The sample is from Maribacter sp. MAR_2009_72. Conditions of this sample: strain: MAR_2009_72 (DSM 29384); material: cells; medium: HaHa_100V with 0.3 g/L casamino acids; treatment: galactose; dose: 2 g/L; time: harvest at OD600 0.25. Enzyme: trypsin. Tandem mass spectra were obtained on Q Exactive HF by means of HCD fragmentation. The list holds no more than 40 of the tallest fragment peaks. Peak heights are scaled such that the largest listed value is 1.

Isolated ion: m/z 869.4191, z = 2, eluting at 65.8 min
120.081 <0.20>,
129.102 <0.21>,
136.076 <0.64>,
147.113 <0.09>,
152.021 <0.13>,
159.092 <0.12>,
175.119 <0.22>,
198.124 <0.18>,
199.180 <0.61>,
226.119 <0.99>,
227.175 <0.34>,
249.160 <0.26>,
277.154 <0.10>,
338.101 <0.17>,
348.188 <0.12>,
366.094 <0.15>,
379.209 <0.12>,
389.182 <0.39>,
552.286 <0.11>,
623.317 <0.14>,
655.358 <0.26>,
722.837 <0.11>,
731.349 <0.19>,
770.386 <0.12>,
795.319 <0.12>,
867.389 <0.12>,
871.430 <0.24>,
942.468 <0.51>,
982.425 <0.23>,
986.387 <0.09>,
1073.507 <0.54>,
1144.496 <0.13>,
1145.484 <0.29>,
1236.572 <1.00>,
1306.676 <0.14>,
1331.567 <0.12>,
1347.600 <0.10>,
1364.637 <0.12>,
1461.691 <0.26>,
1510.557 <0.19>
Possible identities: {"YLPQYMATDYIGFR": "99%"}
Modifications: none
Formula: C82H116N18O22S
Backbone bonds with an ion: 10 of 13
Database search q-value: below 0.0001
Observed mass: 1736.824 Da
Ions assigned:
120.081 → imm(F)
136.076 → imm(Y)
175.119 → y1
198.124 → internal PQ-28
226.119 → internal PQ
249.160 → a2
277.154 → b2
379.209 → y3
389.182 → internal PQY
655.358 → y5
722.837 → y12-17^2
731.349 → y12^2
770.386 → y6
871.430 → y7
942.468 → y8
1073.507 → y9
1236.572 → y10
1347.600 → y11-17
1364.637 → y11
1461.691 → y12